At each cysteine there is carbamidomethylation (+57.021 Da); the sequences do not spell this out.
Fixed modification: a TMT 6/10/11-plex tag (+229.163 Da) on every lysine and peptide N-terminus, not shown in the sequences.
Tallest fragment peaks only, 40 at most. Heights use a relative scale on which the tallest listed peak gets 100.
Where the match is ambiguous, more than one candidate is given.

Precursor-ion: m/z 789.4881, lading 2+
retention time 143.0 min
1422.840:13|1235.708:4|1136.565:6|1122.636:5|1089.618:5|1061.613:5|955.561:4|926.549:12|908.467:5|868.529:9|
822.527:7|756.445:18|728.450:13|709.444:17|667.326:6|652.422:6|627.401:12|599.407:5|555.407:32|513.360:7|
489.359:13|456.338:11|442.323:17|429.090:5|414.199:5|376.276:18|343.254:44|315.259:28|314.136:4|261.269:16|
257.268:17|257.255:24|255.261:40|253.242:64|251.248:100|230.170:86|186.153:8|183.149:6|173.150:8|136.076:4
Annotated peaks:
376.276	y1+
489.359	y2+
652.422	y3+
709.444	y4+
822.527	y5+
1122.636	y8+
1235.708	y9+
343.254	b1+
456.338	b2+
513.360	b3+
627.401	b4+
756.445	b5+
926.549	b7+
1089.618	b8+
315.259	a1+
599.407	a4+
728.450	a5+
1061.613	a8+
414.199	int. LGNE
136.076	Imm-Y
230.170	cleaved tag
Best match: LLGNELGYLK (high)
Modifications: only the fixed ones | Error: +1.4 ppm | Species: Cyprinodon variegatus

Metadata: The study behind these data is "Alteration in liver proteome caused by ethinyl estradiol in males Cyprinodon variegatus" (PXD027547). The sample analysed here came from Cyprinodon variegatus. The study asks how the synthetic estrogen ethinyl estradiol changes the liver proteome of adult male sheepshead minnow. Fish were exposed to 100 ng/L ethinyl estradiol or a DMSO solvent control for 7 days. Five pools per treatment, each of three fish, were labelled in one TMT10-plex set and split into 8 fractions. The peptides result from digestion with trypsin. Spectra from LTQ Orbitrap Elite.